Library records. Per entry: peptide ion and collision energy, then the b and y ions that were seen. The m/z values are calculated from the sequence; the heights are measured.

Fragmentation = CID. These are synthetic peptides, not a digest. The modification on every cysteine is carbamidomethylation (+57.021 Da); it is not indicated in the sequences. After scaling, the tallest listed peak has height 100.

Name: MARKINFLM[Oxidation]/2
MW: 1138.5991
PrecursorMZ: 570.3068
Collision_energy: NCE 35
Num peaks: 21
166.05 6 y1
203.08 2 b2
244.14 1 b4++
279.14 15 y2
357.71 3 b6++
359.19 6 b3
426.21 7 y3
431.24 9 b7++
469.27 4 y7++
487.28 11 b4
487.78 100 b8++
504.79 4 y8++
540.25 9 y4
600.36 23 b5
653.33 3 y5
714.41 24 b6
781.43 3 y6
861.48 21 b7
937.53 2 y7
974.56 36 b8
1008.57 1 y8

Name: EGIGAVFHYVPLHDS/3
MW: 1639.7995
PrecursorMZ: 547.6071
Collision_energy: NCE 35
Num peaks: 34
187.07 1 b2
221.08 1 y2
236.11 1 y4++
284.64 13 y5++
300.16 1 b3
334.17 1 y6++
357.18 1 b4
358.14 2 y3
406.21 1 b8++
415.71 1 y7++
428.21 1 b5
471.22 1 y4
484.24 11 y8++
487.74 1 b9++
527.28 1 b6
537.27 1 b10++
557.77 25 y9++
568.27 100 y5
585.80 1 b11++
607.30 71 y10++
642.82 14 y11++
667.34 1 y6
671.33 28 y12++
674.35 1 b7
710.87 1 b13++
727.88 5 y13++
756.39 1 y14++
768.39 1 b14++
811.41 1 b8
830.40 3 y7
967.46 1 y8
974.47 1 b9
1073.54 1 b10
1114.53 1 y9

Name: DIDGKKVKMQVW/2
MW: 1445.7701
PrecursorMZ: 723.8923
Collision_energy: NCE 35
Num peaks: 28
205.10 1 y1
229.12 2 b2
304.17 4 y2
344.15 2 b3
401.17 3 b4
432.22 2 y3
442.76 1 b8++
459.77 1 y7++
523.81 1 y8++
529.26 2 b5
552.32 27 y9++
563.26 7 y4
572.31 9 b10++
609.84 14 y10++
621.85 100 b11++
657.36 9 b6
666.38 23 y11++
691.36 14 y5
756.43 12 b7
790.43 9 y6
884.52 7 b8
918.52 18 y7
1015.56 7 b9
1046.62 2 y8
1103.64 2 y9
1143.62 8 b10
1218.67 3 y10
1242.69 2 b11

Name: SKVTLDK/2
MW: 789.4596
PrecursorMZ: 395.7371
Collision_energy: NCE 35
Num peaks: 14
147.11 1 y1
208.63 1 b4++
238.64 1 y4++
262.14 9 y2
288.17 1 y5++
315.20 19 b3
322.68 1 b6++
375.22 9 y3
416.25 4 b4
476.27 58 y4
529.33 5 b5
575.34 100 y5
644.36 22 b6
703.43 1 y6

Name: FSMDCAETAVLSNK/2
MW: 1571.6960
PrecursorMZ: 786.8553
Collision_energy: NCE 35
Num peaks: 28
235.11 3 b2
261.16 10 y2
348.19 62 y3
366.15 1 b3
431.24 1 y8++
461.27 100 y4
481.18 21 b4
560.34 48 y5
604.28 5 y11++
631.38 35 y6
641.21 16 b5
669.81 57 y12++
712.24 19 b6
713.32 18 y13++
732.43 73 y7
841.29 22 b7
861.47 67 y8
932.50 64 y9
942.33 9 b8
1013.37 21 b9
1092.54 61 y10
1112.44 51 b10
1207.56 86 y11
1225.52 40 b11
1312.55 8 b12
1338.60 17 y12
1425.63 4 y13
1426.60 5 b13

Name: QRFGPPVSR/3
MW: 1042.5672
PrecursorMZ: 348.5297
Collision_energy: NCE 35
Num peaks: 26
131.58 1 y2++
143.09 1 b2++
175.12 3 y1
181.11 1 y3++
216.62 1 b3++
229.64 8 y4++
245.13 3 b4++
262.15 16 y2
278.17 24 y5++
285.17 17 b2
293.66 84 b5++
306.68 2 y6++
361.22 17 y3
380.21 5 y7++
391.72 5 b7++
432.24 1 b3
435.24 2 b8++
458.26 100 y8++
458.27 100 y4
489.26 23 b4
555.32 1 y5
586.31 2 b5
612.35 1 y6
683.36 1 b6
759.41 1 y7
782.43 1 b7

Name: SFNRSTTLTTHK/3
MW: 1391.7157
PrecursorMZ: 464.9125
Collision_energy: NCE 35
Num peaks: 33
147.11 2 y1
193.11 1 y3++
235.11 9 b2
243.64 4 y4++
253.13 1 b4++
284.17 3 y2
296.65 1 b5++
300.18 11 y5++
347.17 3 b6++
349.15 1 b3
350.70 14 y6++
385.22 14 y3
397.69 3 b7++
401.23 3 y7++
444.74 21 y8++
454.24 5 b8++
486.27 56 y4
505.25 9 b4
522.79 5 y9++
555.28 1 b10++
579.81 100 y10++
592.28 4 b5
599.35 33 y5
623.81 10 b11++
653.35 8 y11++
693.33 14 b6
700.40 21 y6
794.38 15 b7
801.45 1 y7
888.48 1 y8
907.46 3 b8
1008.51 1 b9
1109.56 1 b10

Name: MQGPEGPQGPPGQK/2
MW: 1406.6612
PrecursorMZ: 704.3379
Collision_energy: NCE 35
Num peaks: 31
260.11 6 b2
275.17 1 y2
317.13 4 b3
332.19 1 y3
356.19 1 y7++
404.72 1 y8++
414.18 1 b4
429.25 5 y4
433.23 1 y9++
497.75 1 y10++
526.30 19 y5
543.22 8 b5
546.28 9 y11++
574.79 72 y12++
583.32 100 y6
600.24 4 b6
638.82 7 y13++
697.30 1 b7
711.38 1 y7
808.43 22 y8
825.36 9 b8
865.45 30 y9
882.38 7 b9
979.43 2 b10
994.50 2 y10
1076.48 1 b11
1091.55 10 y11
1133.50 2 b12
1148.57 30 y12
1261.56 4 b13
1276.63 1 y13

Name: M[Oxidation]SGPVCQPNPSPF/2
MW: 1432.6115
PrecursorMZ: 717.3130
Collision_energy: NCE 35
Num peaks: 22
235.07 1 b2
263.14 50 y2
292.10 2 b3
350.17 2 y3
389.15 1 b4
447.22 21 y4
488.22 24 b5
561.27 1 y5
648.25 41 b6
658.32 47 y6
776.31 37 b7
786.38 46 y7
873.36 2 b8
946.41 44 y8
987.40 37 b9
1045.48 1 y9
1084.46 2 b10
1142.53 4 y10
1171.49 100 b11
1199.55 1 y11
1268.54 1 b12
1286.58 1 y12

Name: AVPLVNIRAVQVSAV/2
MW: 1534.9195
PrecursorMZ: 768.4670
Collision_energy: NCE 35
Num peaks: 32
268.17 1 b3
276.16 4 y3
375.22 5 y4
381.25 2 b4
415.25 1 y8++
432.28 1 b8++
480.32 3 b5
503.28 13 y5
517.33 1 b10++
578.35 1 y11++
581.36 27 b11++
594.36 2 b6
602.35 3 y6
630.89 59 b12++
673.39 2 y7
674.41 18 b13++
683.41 100 y13++
707.45 5 b7
709.93 36 b14++
829.49 7 y8
863.55 10 b8
934.58 4 b9
942.57 3 y9
1033.65 32 b10
1056.62 8 y10
1155.68 3 y11
1161.71 18 b11
1260.78 22 b12
1268.77 1 y12
1347.81 1 b13
1365.82 2 y13
1418.85 1 b14

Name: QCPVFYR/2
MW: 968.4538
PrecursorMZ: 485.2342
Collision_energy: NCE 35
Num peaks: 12
175.12 15 y1
289.10 29 b2
292.66 1 y4++
338.18 45 y2
341.19 83 y5++
386.15 1 b3
421.20 2 y6++
584.32 4 y4
632.29 1 b5
681.37 100 y5
795.35 1 b6
841.40 1 y6

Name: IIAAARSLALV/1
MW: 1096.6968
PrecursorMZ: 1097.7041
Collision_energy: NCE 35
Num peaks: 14
369.25 5 b4
415.29 1 y4
440.29 9 b5
502.32 1 y5
596.39 41 b6
658.42 7 y6
683.42 13 b7
729.46 6 y7
796.50 12 b8
800.50 9 y8
867.54 46 b9
871.54 9 y9
980.63 100 b10
984.62 3 y10